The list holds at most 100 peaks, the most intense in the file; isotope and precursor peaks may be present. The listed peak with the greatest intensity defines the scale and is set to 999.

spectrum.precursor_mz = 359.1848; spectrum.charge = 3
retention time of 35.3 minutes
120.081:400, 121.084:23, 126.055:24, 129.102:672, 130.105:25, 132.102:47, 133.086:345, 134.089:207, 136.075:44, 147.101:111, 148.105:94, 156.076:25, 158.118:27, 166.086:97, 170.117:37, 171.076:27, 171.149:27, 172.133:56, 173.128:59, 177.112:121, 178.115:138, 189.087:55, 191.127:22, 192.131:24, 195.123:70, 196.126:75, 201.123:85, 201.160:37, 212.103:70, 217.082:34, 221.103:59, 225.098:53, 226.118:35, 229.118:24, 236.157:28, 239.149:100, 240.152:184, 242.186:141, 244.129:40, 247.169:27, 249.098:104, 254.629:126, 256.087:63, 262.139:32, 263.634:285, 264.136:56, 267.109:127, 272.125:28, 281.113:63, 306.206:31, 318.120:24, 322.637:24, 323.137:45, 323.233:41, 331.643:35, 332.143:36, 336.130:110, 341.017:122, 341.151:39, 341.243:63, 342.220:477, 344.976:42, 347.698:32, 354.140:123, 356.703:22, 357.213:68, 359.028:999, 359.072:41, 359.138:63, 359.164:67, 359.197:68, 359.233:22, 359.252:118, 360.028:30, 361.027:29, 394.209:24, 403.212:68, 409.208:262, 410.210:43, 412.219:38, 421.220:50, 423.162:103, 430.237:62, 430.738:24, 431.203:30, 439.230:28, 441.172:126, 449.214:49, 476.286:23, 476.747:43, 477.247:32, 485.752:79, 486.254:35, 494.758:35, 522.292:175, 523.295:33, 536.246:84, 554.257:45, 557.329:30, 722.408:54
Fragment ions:
166.086	y1
281.113	y2
409.208	y3
522.292	y4
722.408	y6
430.237	y7^2+
494.758	y8^2+
217.082	b2
354.140	b3
441.172	b4
554.257	b5
485.752	y8-18^2+
336.130	b3-18
423.162	b4-18
536.246	b5-18
189.087	a2
357.213	internal IKD
120.081	F immonium
121.084	F immonium isotope
410.210	y3 isotope
430.738	y7^2+ isotope
486.254	y8-18^2+ isotope
523.295	y4 isotope
Rank 1: SEHSIIKDF [very strong, 99%]
Calculated monoisotopic mass: 1074.5346 Da | Error: -1.9 ppm | Intensity explained: 24% | Backbone bonds with an ion: 8 of 8 | Protein: DNA replication licensing factor MCM5 (MCM5, P33992) | Protein's organism: Homo sapiens

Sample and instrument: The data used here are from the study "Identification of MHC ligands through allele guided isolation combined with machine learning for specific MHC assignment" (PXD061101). Organism(s): Homo sapiens. Conditions of this sample: strain: LP-1; material: cell line MHC class I immunopeptides; extract: 50% acetonitrile C18 elution. The experiment did not involve protease digestion of the sample. Spectra were recorded on Q Exactive using HCD fragmentation.